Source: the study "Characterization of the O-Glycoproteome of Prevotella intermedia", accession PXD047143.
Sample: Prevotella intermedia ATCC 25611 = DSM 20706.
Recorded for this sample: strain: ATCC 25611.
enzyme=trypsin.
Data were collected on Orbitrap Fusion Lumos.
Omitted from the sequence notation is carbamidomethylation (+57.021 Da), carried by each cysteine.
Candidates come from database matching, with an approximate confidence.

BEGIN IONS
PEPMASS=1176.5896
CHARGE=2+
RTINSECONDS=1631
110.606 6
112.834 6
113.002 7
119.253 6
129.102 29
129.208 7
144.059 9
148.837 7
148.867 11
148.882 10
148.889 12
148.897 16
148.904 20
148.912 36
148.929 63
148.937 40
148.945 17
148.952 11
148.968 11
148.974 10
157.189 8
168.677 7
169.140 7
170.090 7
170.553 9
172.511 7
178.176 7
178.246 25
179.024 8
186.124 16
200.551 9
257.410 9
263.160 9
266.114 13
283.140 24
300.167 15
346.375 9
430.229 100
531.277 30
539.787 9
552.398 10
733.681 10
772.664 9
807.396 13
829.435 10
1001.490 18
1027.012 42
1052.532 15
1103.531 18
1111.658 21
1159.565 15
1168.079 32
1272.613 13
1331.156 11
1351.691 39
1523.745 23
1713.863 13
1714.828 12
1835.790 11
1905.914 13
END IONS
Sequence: NGKPIEGAVVDRN[+0.9840]GDGQITPADK
Confidence: probable
Mods: deamidation on N13; Theoretical neutral mass: 2351.1717 Da; Error: -3.0 ppm; Share of listed intensity explained: 40%; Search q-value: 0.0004; Neutral mass: 2351.165 Da; Residues whose order the peaks leave open: N1-K3, P4-D11, R12-N13, G14-D15, G16-I18, P20-D22
Ion assignments: 430.229 (y4) | 1027.012 (y20++) | 1351.691 (b13) | 1168.079 (precursor-NH3++) | 531.277 (y5) | 129.102 (y1-H2O) | 283.140 (b3-NH3) | 1523.745 (b15) | 1001.490 (y10) | 1103.531 (b22++) | 300.167 (b3) | 1905.914 (b19-NH3) | 1272.613 (y12) | 829.435 (y8)